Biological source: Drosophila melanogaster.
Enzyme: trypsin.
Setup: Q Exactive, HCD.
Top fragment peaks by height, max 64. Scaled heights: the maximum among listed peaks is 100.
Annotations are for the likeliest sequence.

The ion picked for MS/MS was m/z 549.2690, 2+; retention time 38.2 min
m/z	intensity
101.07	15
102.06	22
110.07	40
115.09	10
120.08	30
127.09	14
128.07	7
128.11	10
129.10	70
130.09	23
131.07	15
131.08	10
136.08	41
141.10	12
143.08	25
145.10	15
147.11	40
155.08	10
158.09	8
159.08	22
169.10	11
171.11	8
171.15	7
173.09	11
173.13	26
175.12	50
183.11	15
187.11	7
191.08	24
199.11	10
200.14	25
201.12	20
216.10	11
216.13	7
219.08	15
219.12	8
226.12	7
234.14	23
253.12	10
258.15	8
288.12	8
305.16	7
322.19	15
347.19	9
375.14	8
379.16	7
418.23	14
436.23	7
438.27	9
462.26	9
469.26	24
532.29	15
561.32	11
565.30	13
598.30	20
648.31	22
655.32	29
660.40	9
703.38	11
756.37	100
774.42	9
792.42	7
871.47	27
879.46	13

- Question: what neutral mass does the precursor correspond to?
  With 1.00728 as the proton mass, (m/z − 1.00728) × 2 = 1096.523 Da.

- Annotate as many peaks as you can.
  147.11	y_1
347.19	y_3
418.23	y_4
565.30	y_5
879.46	y_8
219.08	b_2
129.10	y_1-H2O
130.09	y_1-NH3
258.15	y_2-H2O
774.42	y_7-H2O
155.08	b_2-CH4SO
191.08	a_2
102.06	imm. E
120.08	imm. F

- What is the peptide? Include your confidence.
  M(+15.99)ASNIFAAEK [99%]

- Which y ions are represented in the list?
  y1, y3, y4, y5 and y8.

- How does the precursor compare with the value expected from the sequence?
  +1.0 ppm, based on a calculated m/z of 549.2684.

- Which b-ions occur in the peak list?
  b2.